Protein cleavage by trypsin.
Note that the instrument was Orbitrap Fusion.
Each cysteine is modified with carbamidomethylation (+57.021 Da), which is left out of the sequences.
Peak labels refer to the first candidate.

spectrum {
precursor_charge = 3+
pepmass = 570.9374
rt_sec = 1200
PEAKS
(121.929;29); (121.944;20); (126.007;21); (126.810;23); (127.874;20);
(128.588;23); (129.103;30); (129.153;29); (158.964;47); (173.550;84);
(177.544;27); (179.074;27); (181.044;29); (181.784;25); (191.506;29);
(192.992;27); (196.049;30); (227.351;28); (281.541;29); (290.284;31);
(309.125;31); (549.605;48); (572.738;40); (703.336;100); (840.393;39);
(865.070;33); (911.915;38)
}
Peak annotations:
y6: 703.336
y7: 840.393
prec-CH4SO+++: 549.605
Putative IDs:
- KM(ox)NSHEKHPETNSR 60%
- anything else 40%
Observed mass: 1709.790 Da